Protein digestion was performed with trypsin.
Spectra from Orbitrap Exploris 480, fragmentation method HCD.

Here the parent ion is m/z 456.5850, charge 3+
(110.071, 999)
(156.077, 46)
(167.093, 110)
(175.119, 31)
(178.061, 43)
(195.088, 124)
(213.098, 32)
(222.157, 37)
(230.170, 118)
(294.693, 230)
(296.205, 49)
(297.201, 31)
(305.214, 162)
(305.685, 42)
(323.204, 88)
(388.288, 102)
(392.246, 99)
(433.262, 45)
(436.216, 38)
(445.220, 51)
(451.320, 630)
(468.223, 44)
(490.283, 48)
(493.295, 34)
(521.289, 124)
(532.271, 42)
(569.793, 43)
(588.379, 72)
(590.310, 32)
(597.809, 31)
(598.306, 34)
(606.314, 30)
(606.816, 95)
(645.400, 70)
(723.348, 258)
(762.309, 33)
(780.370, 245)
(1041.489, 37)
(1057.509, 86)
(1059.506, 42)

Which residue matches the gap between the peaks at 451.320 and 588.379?
Gap of 137.059 observed, consistent with residue mass 137.059 for histidine (H).

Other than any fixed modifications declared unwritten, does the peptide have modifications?
Yes, this peptide carries a TMTpro tag on the N-terminus and a TMTpro tag on K7.

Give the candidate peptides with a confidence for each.
[TMTpro]-SESDGHK[TMTpro] (0.99)

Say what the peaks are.
451.320 -> y1+ | 588.379 -> y2+ | 294.693 -> y2++ | 645.400 -> y3+ | 323.204 -> y3++ | 392.246 -> b1+ | 521.289 -> b2+ | 723.348 -> b4+ | 780.370 -> b5+ | 590.310 -> b3-H2O+ | 493.295 -> a2+ | 167.093 -> internal-GH-CO | 195.088 -> internal-GH | 110.071 -> Imm-H | 305.214 -> cleaved tag

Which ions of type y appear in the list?
y1, y2 and y3.

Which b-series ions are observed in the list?
b1, b2, b4 and b5.

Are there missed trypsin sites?
Zero missed sites.

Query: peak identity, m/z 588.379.
That peak, m/z 588.379, is y2+: the last 2 residues (HK), charge 1+.